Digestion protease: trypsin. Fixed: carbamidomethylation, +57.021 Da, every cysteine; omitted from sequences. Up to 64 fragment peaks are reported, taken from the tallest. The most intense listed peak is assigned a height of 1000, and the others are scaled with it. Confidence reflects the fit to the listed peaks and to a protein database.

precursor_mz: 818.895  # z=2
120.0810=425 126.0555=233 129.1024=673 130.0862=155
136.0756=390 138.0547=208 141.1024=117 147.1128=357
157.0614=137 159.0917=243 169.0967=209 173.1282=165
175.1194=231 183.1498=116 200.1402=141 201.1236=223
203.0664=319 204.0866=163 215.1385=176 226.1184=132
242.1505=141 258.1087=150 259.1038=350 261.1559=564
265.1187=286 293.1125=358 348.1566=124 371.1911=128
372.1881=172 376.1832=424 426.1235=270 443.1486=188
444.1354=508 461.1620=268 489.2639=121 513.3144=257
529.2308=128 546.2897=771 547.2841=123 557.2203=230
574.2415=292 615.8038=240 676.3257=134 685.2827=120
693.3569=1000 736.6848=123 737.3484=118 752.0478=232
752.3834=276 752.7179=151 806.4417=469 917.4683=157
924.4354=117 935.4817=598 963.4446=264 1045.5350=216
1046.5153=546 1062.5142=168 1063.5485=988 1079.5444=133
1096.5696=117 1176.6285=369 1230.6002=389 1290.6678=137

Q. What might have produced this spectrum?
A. SDSGNIQEIFGLDNK, 0.99

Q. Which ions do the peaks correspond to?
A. F immonium 120.0810, y1-18 129.1024, y1-17 130.0862, y1 147.1128, b2 203.0664, int(IQ) 242.1505, int(QE) 258.1087, int(SGN) 259.1038, y2 261.1559, int(IQE) 371.1911, int(SGNI) 372.1881, y3 376.1832, b5-18 443.1486, b5-17 444.1354, b5 461.1620, y4 489.2639, y5 546.2897, b6-17 557.2203, b6 574.2415, y6-17 676.3257, b7-17 685.2827, y6 693.3569, y7 806.4417, y8-18 917.4683, y8 935.4817, y9-18 1045.5350, y9-17 1046.5153, y9 1063.5485, y10 1176.6285, y11 1290.6678